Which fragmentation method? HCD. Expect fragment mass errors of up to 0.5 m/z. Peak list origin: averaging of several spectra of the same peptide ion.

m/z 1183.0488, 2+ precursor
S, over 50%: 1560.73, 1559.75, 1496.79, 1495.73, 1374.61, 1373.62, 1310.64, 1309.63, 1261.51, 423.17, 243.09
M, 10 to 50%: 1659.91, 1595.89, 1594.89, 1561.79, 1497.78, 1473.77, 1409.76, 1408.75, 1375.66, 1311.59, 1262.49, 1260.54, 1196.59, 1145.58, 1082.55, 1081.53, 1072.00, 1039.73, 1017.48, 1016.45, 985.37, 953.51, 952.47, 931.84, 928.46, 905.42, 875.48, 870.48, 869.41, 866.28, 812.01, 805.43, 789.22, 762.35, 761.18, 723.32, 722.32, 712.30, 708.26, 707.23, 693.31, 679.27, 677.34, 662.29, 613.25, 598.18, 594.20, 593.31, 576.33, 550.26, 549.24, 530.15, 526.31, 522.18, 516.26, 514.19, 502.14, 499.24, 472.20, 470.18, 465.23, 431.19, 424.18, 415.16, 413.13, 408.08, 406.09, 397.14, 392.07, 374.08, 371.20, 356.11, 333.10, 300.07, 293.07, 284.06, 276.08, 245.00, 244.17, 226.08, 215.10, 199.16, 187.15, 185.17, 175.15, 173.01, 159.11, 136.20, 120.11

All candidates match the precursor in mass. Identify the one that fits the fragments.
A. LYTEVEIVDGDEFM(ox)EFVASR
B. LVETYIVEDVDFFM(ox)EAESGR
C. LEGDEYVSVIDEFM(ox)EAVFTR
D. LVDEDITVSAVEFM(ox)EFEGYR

C, that is, LEGDEYVSVIDEFM(ox)EAVFTR. For the b and y ions, the match counts are 3 for A, 1 for B, 17 for C and 2 for D.

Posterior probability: 0.99
Ion assignments:
175.15: y1
276.08: y2
423.17: y3
522.18: y4
593.31: y5
722.32: y6
869.41: y7
1016.45: y8
1145.58: y9
1260.54: y10
1373.62: y11
1559.75: y13
243.09: b2
300.07: b3
415.16: b4
707.23: b6
1496.79: b13
576.33: y5-NH3
397.14: b4-H2O
215.10: a2
516.26: a5
679.27: a6
120.11: imm F
136.20: imm Y
708.26: b6 13C
1497.78: b13 13C